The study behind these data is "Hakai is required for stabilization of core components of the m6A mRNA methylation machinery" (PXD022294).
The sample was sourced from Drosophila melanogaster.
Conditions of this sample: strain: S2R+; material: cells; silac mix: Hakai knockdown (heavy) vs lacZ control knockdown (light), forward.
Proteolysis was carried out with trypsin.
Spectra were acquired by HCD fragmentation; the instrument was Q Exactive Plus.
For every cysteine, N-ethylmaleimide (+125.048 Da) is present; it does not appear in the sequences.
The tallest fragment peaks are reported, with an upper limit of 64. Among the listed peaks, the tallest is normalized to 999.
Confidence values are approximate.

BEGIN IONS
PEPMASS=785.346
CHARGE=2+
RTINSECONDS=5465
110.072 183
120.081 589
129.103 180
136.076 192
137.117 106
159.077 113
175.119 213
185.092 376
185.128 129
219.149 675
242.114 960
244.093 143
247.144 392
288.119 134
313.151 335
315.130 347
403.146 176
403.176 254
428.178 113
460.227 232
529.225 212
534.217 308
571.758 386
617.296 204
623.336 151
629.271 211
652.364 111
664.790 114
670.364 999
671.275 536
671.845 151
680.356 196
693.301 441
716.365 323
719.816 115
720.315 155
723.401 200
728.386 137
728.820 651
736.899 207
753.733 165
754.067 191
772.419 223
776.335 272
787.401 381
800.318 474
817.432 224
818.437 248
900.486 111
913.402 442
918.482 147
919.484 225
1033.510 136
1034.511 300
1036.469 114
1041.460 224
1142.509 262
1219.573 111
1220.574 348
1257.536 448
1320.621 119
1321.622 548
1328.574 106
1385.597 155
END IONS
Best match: [Acetyl]-AAGADTQLEHMCR [99%]
PTMs: acetylation on the N-terminus
Calculated mass: 1568.6712 Da
Matched intensity: 49%
Bond coverage: 12 of 12
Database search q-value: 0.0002
Protein match: Pyruvate kinase (Pyk, O62619)
Measured neutral mass: 1568.677 Da
Assigned peaks: 175.119: y1+ | 403.176: y2+ | 534.217: y3+ | 671.275: y4+ | 800.318: y5+ | 913.402: y6+ | 1041.460: y7+ | 1142.509: y8+ | 571.758: y8++ | 1257.536: y9+ | 629.271: y9++ | 1328.574: y10+ | 664.790: y10++ | 1385.597: y11+ | 693.301: y11++ | 728.820: y12++ | 185.092: b2+ | 242.114: b3+ | 313.151: b4+ | 428.178: b5+ | 529.225: b6+ | 1036.469: b10+ | 719.816: y12-H2O++ | 776.335: precursor-H2O++ | 244.093: int. GAD | 288.119: int. ADT | 315.130: int. AGAD | 110.072: imm H | 720.315: y12-H2O++ isotope
Probable co-eluting peptide: FVTGEDTFPLGNNR [z=2] - 247.144: b2+ | 460.227: y4+ | 670.364: y6+ | 817.432: y7+ | 918.482: y8+ | 1033.510: y9+ | 1219.573: y11+ | 1320.621: y12+